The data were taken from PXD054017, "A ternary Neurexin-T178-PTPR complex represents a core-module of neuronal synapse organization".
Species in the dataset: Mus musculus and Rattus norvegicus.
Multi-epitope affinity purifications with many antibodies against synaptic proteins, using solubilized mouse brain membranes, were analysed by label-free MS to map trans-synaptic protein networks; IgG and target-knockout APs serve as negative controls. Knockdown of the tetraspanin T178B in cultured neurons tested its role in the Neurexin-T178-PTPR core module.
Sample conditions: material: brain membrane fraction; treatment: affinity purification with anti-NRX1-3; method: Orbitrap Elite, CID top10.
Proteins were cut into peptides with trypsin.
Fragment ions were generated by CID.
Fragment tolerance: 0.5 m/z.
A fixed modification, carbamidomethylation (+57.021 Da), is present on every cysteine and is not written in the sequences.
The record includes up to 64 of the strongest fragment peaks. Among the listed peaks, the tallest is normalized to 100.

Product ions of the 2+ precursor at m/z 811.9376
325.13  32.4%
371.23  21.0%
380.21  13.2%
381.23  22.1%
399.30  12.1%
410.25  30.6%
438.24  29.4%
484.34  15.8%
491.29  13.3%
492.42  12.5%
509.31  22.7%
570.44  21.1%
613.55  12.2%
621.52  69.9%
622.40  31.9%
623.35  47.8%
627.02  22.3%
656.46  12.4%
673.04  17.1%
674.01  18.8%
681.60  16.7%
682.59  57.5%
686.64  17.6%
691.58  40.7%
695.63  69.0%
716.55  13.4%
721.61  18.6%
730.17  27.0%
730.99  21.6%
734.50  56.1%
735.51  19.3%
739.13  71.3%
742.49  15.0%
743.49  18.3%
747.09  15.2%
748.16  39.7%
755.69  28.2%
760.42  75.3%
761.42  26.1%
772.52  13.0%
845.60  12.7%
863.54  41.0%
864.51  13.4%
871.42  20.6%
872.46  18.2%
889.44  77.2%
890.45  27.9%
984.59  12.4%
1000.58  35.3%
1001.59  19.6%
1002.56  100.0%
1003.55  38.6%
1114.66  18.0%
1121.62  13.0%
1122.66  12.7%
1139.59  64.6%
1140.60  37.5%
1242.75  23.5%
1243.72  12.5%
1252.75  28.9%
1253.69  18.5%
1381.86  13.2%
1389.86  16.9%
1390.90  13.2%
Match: LKELHLEHNQFSK
Probability correct: 99%
Mods: none
Monoisotopic mass: 1621.8576 Da
Precursor mass error: +1.9 ppm
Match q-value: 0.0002
Neutral mass: 1621.861 Da
Order not fixed by the main ion series: none
Peaks accounted for: 371.23 = b(3) | 381.23 = y(3) | 484.34 = b(4) | 491.29 = y(4)-H2O | 509.31 = y(4) | 570.44 = y(9)^2+ | 621.52 = b(5) | 622.40 = b(5) M+1 | 623.35 = y(5) | 627.02 = y(10)^2+ | 691.58 = y(11)^2+ | 695.63 = b(11)^2+ | 716.55 = b(6)-H2O | 734.50 = b(6) | 735.51 = b(6) M+1 | 739.13 = b(12)^2+ | 755.69 = y(12)^2+ | 760.42 = y(6) | 761.42 = y(6) M+1 | 845.60 = b(7)-H2O | 863.54 = b(7) | 864.51 = b(7) M+1 | 871.42 = y(7)-H2O | 889.44 = y(7) | 890.45 = y(7) M+1 | 1000.58 = b(8) | 1001.59 = b(8) M+1 | 1002.56 = y(8) | 1003.55 = y(8) M+1 | 1114.66 = b(9) | 1121.62 = y(9)-H2O | 1139.59 = y(9) | 1140.60 = y(9) M+1 | 1242.75 = b(10) | 1243.72 = b(10) M+1 | 1252.75 = y(10) | 1253.69 = y(10) M+1 | 1381.86 = y(11) | 1389.86 = b(11) | 1390.90 = b(11) M+1